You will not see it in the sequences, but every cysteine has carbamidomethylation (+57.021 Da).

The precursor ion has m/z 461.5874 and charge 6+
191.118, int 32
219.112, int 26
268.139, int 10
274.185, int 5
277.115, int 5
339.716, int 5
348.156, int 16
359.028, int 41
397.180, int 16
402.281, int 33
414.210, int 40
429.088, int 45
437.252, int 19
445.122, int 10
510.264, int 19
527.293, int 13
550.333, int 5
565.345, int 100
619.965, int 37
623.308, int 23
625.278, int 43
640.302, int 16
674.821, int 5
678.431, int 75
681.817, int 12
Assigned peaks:
ion	m/z
y4	565.345
y5	678.431
b3	414.210
y3	402.281
b4-NH3	510.264
b3-NH3	397.180
b11-NH3²⁺	640.302
b4	527.293
b2-NH3	268.139
internal FE	277.115
y5²⁺	339.716
Suggested sequence: QREIVAEHGFELVDHNLVLYVRK, probability 60%
Measured neutral mass: 2763.481 Da

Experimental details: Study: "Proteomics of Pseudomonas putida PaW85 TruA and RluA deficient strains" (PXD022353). The sample comes from Pseudomonas putida KT2440. Sample conditions: strain: PaW85 (KT2440 isogenic); material: whole cells; genotype: rluA deletion; medium: M9 glucose + casamino acids; time: mid-log phase. For digestion, trypsin was used. The data come from LTQ Orbitrap XL.